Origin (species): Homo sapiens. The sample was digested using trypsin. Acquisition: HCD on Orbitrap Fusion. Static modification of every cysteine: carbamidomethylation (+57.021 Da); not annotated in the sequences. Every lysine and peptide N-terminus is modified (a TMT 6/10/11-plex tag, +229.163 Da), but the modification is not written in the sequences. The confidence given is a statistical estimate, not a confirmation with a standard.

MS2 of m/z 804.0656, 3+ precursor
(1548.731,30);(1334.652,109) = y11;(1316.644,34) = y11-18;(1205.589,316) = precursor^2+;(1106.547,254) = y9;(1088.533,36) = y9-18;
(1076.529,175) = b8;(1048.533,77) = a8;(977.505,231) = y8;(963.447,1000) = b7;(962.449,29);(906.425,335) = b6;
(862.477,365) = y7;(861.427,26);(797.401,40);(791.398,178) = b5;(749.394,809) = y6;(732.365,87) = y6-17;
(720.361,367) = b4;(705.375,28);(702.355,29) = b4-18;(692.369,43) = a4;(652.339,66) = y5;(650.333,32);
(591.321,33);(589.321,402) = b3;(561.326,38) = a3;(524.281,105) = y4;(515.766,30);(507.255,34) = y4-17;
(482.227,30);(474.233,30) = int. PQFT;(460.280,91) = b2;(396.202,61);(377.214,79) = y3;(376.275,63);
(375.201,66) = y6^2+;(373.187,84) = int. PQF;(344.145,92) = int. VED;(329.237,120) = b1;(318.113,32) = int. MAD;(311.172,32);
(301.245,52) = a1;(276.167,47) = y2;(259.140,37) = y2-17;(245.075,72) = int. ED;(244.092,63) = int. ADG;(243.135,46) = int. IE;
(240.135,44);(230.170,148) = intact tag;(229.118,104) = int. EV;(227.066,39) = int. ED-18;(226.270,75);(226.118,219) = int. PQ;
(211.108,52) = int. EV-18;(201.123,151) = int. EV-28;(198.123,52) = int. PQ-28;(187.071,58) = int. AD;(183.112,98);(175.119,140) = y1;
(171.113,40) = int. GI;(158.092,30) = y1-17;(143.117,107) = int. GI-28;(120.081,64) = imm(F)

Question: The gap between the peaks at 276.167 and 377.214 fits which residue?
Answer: The observed gap, 101.047, agrees with the residue mass of threonine (T), 101.048.

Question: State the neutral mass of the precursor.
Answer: The calculation (m/z − 1.00728) × 3 returns 2409.175 Da.

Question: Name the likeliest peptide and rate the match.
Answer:
1. VMEMADGIEVEDLPQFTTR (high)

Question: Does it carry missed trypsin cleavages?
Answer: No site was missed.

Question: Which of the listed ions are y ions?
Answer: y1, y2, y3, y4, y5, y6, y7, y8, y9 and y11.

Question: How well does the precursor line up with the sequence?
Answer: Theoretical m/z 804.0659; mass error -0.4 ppm.

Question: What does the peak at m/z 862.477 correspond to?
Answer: Peak at m/z 862.477, assigned y7: the last 7 residues (LPQFTTR), charge 1+.